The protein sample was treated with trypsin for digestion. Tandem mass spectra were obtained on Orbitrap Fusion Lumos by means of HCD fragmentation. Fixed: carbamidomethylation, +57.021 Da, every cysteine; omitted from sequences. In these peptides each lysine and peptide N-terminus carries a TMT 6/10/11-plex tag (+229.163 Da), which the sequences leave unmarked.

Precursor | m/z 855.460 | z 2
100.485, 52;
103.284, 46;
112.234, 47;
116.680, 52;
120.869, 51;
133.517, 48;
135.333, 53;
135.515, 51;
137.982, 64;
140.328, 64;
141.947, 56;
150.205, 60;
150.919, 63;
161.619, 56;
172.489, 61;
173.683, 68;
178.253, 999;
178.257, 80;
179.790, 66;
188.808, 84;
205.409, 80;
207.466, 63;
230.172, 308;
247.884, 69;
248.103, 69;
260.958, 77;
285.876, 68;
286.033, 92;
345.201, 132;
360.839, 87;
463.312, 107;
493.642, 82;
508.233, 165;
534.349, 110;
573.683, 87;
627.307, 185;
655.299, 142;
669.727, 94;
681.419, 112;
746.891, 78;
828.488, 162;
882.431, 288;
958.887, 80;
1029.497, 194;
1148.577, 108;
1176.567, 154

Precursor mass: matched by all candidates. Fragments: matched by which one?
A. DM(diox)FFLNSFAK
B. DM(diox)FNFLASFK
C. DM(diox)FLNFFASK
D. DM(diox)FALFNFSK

DM(diox)FLNFFASK, labeled C.

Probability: 0.90
Assignments: 230.172 -> cleaved tag; 345.201 -> b1; 463.312 -> y2; 508.233 -> b2; 534.349 -> y3; 627.307 -> a3; 655.299 -> b3; 681.419 -> y4; 828.488 -> y5; 882.431 -> b5; 1029.497 -> b6; 1148.577 -> a7; 1176.567 -> b7